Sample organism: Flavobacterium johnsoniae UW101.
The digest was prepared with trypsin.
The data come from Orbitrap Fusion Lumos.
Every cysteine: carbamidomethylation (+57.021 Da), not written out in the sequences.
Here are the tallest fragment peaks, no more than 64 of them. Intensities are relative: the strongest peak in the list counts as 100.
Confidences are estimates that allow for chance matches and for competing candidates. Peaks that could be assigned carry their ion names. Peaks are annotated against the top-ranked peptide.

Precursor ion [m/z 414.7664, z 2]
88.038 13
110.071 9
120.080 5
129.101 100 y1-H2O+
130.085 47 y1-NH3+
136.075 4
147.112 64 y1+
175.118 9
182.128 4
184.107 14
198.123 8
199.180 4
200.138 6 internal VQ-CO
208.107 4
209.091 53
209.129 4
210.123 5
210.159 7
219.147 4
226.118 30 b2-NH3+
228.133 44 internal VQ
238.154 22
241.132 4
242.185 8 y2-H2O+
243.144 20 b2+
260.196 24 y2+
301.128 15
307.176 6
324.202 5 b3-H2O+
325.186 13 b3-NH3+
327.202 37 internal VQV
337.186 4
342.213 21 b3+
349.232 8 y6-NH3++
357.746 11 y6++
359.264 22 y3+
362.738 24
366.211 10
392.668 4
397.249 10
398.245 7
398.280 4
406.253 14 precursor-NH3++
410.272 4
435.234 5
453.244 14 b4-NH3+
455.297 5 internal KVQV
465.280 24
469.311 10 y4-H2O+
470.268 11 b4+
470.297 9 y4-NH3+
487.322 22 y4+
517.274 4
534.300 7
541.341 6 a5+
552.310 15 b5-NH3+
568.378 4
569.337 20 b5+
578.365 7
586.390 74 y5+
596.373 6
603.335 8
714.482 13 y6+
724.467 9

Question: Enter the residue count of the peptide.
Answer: 7 residues in total.

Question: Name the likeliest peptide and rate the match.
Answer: NKVQVIK (confidence 99%)

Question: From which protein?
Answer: Type I restriction enzyme endonuclease subunit (Fjoh_4396, A5FBL4), residues 137 to 143.

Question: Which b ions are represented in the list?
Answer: b2, b3, b4 and b5.

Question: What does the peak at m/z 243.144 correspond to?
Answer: The peak at m/z 243.144 is the ion b2+, which here means the first 2 residues (NK), charge 1+.

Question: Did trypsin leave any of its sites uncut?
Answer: Missed sites: 1, after K2.